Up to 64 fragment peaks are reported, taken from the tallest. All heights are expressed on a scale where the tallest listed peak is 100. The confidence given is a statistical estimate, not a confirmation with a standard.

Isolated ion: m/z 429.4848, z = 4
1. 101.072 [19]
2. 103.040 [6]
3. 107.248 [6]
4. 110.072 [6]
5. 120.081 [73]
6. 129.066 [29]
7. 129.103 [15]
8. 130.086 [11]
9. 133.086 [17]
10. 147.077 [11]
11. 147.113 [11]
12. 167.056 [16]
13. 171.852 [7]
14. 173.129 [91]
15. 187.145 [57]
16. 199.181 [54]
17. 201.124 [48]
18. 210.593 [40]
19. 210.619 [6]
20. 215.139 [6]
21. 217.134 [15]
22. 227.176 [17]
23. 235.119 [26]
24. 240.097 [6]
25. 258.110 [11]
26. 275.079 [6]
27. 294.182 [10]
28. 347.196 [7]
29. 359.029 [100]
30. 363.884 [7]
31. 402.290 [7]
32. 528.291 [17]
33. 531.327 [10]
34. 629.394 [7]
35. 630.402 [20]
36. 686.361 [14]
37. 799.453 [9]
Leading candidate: TVEQPFTILSAPHFK - 0.90
Monoisotopic mass: 1713.9090 Da | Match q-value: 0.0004 | Organism: Bacillus subtilis | Residues the ladder does not order: T1-V2, Q4-I8, S10-A11, P12-H13
Assignments:
  147.113 y1
  294.182 y2
  528.291 y4
  686.361 y6
  799.453 y7
  347.196 y12(4+)
  201.124 b2
  129.103 y1-H2O
  130.086 y1-NH3
  173.129 a2
  101.072 immonium Q
  110.072 immonium H
  120.081 immonium F

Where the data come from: Biological source: Bacillus subtilis subsp. subtilis str. 168. Conditions of this sample: strain: 168. The protease here was trypsin. Run on Q Exactive.